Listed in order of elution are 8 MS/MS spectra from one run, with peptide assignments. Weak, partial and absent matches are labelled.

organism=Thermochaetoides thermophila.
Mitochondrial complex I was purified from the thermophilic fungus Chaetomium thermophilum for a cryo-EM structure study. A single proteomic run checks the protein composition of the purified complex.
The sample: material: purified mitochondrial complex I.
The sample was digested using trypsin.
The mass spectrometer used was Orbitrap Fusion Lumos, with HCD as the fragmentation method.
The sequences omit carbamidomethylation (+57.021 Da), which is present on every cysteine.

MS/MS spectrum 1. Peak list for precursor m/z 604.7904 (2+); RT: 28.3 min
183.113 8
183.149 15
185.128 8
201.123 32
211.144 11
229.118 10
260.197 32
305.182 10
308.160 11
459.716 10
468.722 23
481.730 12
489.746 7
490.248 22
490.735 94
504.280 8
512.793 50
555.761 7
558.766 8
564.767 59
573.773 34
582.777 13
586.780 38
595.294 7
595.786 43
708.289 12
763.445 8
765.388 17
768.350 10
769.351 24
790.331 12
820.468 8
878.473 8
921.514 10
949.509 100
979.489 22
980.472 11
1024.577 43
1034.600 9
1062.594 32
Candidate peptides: unassigned

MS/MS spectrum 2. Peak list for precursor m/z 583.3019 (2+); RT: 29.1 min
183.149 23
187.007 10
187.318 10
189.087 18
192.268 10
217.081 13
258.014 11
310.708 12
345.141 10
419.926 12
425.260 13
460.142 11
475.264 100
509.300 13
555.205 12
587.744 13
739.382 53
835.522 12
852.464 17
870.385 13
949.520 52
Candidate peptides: {"SEPLGQEHIR": "90%"}
Share of listed intensity explained: 60%
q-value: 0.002
Species: Chaetomium thermophilum
Cleavage: one end was not made by the enzyme
Annotation:
189.09: a2+
217.08: b2+
425.26: y3+
475.26: y8++
739.38: y6+
852.46: y7+
949.52: y8+

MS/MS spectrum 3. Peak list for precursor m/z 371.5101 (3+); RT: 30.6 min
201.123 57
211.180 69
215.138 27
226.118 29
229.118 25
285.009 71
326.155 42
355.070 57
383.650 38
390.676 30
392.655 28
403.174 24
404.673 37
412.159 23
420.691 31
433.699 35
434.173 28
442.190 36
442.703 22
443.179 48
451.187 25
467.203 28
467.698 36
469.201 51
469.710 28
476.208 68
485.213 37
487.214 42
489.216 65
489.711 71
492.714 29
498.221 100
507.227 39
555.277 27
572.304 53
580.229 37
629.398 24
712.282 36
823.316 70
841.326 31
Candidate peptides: unidentified

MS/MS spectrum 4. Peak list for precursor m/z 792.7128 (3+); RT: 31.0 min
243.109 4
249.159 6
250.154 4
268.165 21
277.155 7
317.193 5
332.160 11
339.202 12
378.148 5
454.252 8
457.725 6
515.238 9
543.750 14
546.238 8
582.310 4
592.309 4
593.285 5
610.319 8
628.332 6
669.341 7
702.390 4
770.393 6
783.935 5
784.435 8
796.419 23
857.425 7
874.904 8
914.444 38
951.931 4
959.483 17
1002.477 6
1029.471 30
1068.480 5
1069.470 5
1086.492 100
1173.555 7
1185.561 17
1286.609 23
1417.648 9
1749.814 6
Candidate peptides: {"APVASTTPAYMTVGN[Deamidated]GSTSQHAAR": "99%"}
Share of listed intensity explained: 86%
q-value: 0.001
Species: Chaetomium thermophilum
Annotation:
250.15: b3-H2O+
268.17: b3+
317.19: y3+
332.16: int PAY
339.20: b4+
454.25: y4+
457.73: y9++
515.24: y10++
543.75: y11++
582.31: y5+
593.29: y12++
610.32: b7-H2O+
628.33: b7+
669.34: y6+
770.39: y7+
796.42: b9+
857.43: y8+
874.90: y17++
914.44: y9+
959.48: b10+
1029.47: y10+
1068.48: y11-H2O+
1069.47: y11-NH3+
1086.49: y11+
1173.56: b12-H2O+
1185.56: y12+
1286.61: y13+
1417.65: y14+

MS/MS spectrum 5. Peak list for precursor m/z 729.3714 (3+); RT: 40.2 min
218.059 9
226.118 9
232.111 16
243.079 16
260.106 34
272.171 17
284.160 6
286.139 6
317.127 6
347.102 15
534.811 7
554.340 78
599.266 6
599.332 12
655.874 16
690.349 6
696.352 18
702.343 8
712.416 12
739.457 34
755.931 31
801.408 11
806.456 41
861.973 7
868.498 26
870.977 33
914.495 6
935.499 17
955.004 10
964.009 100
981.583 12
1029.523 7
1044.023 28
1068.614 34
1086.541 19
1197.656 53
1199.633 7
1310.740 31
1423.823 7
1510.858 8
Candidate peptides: {"VCGEETSLIESLEGKPGKPR": "90%"}
Share of listed intensity explained: 87%
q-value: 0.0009
Species: Chaetomium thermophilum
Cleavage: one end was not made by the enzyme
Annotation:
218.06: int CG
232.11: a2+
260.11: b2+
272.17: y2+
317.13: b3+
347.10: int CGE
534.81: y10++
554.34: y5+
599.33: y11++
655.87: y12++
696.35: y19+++
712.42: y13++
739.46: y7+
755.93: y14++
806.46: y15++
861.97: y16-H2O++
868.50: y8+
870.98: y16++
935.50: y17++
955.00: y18-H2O++
964.01: y18++
981.58: y9+
1044.02: y19++
1068.61: y10+
1197.66: y11+
1310.74: y12+
1423.82: y13+
1510.86: y14+

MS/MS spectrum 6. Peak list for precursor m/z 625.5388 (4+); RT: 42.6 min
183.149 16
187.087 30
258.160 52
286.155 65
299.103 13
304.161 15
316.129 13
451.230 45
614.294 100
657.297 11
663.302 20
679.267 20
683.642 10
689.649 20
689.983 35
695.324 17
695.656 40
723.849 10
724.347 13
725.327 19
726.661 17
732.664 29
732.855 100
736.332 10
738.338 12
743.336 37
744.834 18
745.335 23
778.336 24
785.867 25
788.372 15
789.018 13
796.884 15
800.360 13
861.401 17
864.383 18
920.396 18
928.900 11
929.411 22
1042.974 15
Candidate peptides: {"VWEPLEEQPRPGQWEYFER with an aluminium ion in place of three protons (+23.958 Da); the site is not settled": "90%"}
Species: Chaetomium thermophilum
Annotation:
258.16: a2+
286.16: b2+
304.16: y2+
316.13: int WE
451.23: y3+
614.29: y4+
663.30: y15+++
695.66: y16+++
723.85: y11-H2O++
724.35: y11-NH3++
725.33: y5-H2O+
732.86: y11++
743.34: y5+
778.34: b6+
785.87: b13++
788.37: y12-NH3++
796.88: y12++
861.40: y13++
928.90: y14-H2O++
929.41: y6+
1042.97: y16++

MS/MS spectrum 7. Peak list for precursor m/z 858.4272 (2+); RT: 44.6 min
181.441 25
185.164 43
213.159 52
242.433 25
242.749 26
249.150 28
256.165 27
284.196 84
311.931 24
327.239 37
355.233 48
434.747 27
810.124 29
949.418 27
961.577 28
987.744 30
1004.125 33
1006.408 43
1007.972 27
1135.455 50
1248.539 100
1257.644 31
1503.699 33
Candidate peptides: {"VLAAILEN[Deamidated]GWNEEEK": "65%", "VLAAILENGWN[Deamidated]EEEK": "15%"}
Same sequence; the site is what is uncertain.
Annotation (best match):
185.16: a2+
213.16: b2+
256.17: int LAA
284.20: b3+
327.24: a4+
355.23: b4+
1006.41: y8+
1135.46: y9+
1248.54: y10+
1503.70: y13+

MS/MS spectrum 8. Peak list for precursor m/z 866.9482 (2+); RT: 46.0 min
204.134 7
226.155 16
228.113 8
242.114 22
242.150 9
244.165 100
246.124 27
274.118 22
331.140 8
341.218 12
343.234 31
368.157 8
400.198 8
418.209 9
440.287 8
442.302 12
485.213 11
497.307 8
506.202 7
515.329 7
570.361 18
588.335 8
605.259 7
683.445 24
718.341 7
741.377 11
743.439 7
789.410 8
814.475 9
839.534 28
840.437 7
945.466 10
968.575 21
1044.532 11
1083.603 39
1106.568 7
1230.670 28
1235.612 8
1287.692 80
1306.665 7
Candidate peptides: {"ATSWGFDEGVIQVVPK": "99%"}
Share of listed intensity explained: 76%
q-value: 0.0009
Species: Chaetomium thermophilum
Cleavage: one end was not made by the enzyme
Annotation:
226.16: y2-H2O+
242.11: b3-H2O+
242.15: int IQ
244.17: y2+
246.12: int SW-CO
274.12: int SW
331.14: int SWG
341.22: int VIQ
343.23: y3+
440.29: int VIQV
442.30: y4+
485.21: b5-H2O+
506.20: int WGFD
570.36: y5+
683.45: y6+
839.53: y8+
968.58: y9+
1083.60: y10+
1230.67: y11+
1287.69: y12+